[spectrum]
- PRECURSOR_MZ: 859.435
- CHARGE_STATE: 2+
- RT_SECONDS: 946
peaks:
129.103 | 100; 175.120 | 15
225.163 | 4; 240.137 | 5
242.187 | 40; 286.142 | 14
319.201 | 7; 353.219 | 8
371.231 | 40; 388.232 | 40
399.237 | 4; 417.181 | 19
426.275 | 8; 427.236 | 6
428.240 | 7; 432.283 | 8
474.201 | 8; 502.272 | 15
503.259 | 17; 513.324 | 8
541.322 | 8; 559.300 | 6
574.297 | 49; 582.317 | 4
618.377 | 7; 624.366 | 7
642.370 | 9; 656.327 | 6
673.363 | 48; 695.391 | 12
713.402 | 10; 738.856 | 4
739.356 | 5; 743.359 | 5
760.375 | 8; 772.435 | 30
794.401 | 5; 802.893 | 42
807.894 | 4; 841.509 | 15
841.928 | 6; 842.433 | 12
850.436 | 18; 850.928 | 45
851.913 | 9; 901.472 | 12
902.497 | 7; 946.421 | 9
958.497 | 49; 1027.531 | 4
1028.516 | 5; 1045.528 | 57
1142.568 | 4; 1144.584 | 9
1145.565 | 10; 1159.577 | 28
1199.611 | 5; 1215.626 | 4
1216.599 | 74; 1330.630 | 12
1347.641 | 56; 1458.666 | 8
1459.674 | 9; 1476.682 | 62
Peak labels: 175.12 -> y1 +R, 388.23 -> y3 +NV, 503.26 -> y4 +D, 574.30 -> y5 +A, 673.36 -> y6 +V, 772.44 -> y7 +V, 901.47 -> y8 +E, 958.50 -> y9 +G, 1045.53 -> y10 +S, 1159.58 -> y11 +N, 1216.60 -> y12 +G, 1347.64 -> y13 +M, 1476.68 -> y14 +E, 802.89 -> y15^2+ +K, 242.19 -> b2 +LK, 371.23 -> b3 +E, 502.27 -> b4 +M, 760.38 -> b7 +GNS, 1330.63 -> b13, 1027.53 -> y10-H2O, 1028.52 -> y10-NH3, 1458.67 -> y14-H2O, 225.16 -> b2-NH3, 353.22 -> b3-H2O, 850.44 -> precursor-H2O^2+, 850.93 -> precursor-NH3^2+, 286.14 -> int. GEV, 1459.67 -> y14-H2O 13C
Putative peptide: LKEMGNSGEVVADNVR
Assignment confidence: 99%
Modifications: none
Formula: C70H120N22O26S
Share of listed intensity explained: 69%
Backbone bonds with an ion: 14 of 15
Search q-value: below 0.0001
Protein's organism: Nitratidesulfovibrio vulgaris
Precursor neutral mass: 1716.855 Da
Stretches of unproven order: N14-V15

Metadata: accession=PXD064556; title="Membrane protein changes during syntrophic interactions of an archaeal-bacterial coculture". Organisms in this study: Nitratidesulfovibrio vulgaris str. Hildenborough and Methanococcus maripaludis S2. Sample conditions: material: whole cells; medium: CCMA medium, anaerobic, 37 °C; time: stationary phase. Cleaved with trypsin. How were the spectra acquired? On Orbitrap Exploris 480, using HCD.